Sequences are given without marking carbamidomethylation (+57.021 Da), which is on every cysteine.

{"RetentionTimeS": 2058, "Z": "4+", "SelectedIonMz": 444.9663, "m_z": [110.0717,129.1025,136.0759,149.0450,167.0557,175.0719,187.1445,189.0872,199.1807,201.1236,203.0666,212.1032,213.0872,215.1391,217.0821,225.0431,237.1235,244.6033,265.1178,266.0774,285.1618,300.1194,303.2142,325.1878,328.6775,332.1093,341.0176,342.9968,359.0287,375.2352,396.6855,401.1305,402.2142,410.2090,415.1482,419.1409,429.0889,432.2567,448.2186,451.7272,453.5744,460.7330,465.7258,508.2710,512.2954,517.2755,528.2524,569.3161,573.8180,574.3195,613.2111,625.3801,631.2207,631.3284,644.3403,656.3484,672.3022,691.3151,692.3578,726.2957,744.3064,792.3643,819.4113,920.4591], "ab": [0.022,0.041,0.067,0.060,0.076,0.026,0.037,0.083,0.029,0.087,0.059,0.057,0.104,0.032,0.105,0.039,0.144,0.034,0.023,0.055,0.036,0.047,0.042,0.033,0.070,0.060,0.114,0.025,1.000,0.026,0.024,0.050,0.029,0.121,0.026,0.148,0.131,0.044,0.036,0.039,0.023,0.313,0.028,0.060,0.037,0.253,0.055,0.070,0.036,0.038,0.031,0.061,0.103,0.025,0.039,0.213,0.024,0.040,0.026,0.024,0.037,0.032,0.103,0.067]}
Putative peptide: SEDSPDILTYSHERK
Conf.: 0.99
Modified residues: none
Elemental formula: C75H117N21O29
Monoisotopic mass: 1775.8326 Da
Precursor mass error: +2.0 ppm
Matched intensity: 56%
Source protein: Fanconi anemia group M protein (FANCM, Q8IYD8)
Protein positions: 271-285
Organism: Homo sapiens
Measured neutral mass: 1775.836 Da
Residues whose order the peaks leave open: S1-E2, R14-K15
Explained peaks: immonium H at 110.0717 | y1-H2O at 129.1025 | immonium Y at 136.0759 | int. DS-CO at 175.0719 | int. LT-CO at 187.1445 | a2 at 189.0872 | int. DS at 203.0666 | int. PD at 213.0872 | int. LT at 215.1391 | b2 at 217.0821 | int. TY-CO at 237.1235 | int. TY at 265.1178 | y4²⁺ at 285.1618 | int. DSP at 300.1194 | y2 at 303.2142 | y5²⁺ at 328.6775 | b3 at 332.1093 | b4-H2O at 401.1305 | y6²⁺ at 410.2090 | int. DSPD at 415.1482 | b4 at 419.1409 | y3 at 432.2567 | y7-H2O²⁺ at 451.7272 | y11³⁺ at 453.5744 | y7²⁺ at 460.7330 | y8-H2O²⁺ at 508.2710 | y8²⁺ at 517.2755 | y4 at 569.3161 | y9²⁺ at 573.8180 | y9²⁺ isotope at 574.3195 | b6-H2O at 613.2111 | b6 at 631.2207 | y10²⁺ at 631.3284 | y5 at 656.3484 | b7-H2O at 726.2957 | b7 at 744.3064 | y6 at 819.4113 | y7 at 920.4591

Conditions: This sample is of Homo sapiens origin. Peptides were produced with trypsin as the protease. The fragmentation method was HCD.